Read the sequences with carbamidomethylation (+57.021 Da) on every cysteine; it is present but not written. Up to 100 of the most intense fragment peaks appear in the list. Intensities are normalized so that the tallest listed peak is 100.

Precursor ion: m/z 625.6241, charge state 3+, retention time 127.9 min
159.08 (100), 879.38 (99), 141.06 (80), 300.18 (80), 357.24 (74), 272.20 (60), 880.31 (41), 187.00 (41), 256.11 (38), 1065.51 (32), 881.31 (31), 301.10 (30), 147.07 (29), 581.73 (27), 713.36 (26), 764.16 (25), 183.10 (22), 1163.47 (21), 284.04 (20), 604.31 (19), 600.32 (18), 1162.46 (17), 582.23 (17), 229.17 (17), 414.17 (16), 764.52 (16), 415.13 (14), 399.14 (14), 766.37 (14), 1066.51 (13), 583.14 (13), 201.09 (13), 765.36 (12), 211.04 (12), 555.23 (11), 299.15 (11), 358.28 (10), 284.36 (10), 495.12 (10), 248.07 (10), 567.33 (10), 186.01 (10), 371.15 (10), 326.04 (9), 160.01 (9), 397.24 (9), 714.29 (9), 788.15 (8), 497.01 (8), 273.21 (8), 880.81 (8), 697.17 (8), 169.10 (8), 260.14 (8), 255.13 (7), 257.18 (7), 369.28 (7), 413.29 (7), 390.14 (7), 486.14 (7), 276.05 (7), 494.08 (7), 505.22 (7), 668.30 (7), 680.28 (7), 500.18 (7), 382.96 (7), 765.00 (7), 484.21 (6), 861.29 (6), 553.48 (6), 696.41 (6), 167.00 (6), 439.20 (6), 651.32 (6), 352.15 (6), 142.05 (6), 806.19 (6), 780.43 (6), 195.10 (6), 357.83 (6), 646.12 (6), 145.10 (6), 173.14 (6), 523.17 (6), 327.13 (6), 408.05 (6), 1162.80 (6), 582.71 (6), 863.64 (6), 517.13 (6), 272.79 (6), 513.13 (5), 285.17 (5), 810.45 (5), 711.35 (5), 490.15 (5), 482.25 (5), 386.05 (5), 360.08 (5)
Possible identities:
- LWLDANPWDCSCPLK (prob. 0.99)
Molecular formula: C84H123N21O24S2 | Mass error: +0.7 ppm | Matched intensity: 42% | Bond coverage: 9 of 14 | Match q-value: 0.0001 | Order not fixed by the main ion series: L1-W2, D4-N6, D9-C10, S11-C12
Annotated peaks:
147.07 y1
159.08 W immonium
260.14 y2
272.20 a2
300.18 b2
357.24 y3
413.29 b3
581.73 y9++
604.31 y5
696.41 b6-NH3
713.36 b6
714.29 b6 M+1
810.45 b7
879.38 y7
880.31 y7 M+1
1065.51 y8
1066.51 y8 M+1
1162.46 y9

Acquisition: The biological source of the sample is Mus musculus. The digestion used trypsin. Low-resolution MS/MS; allow 0.5 m/z on fragment masses.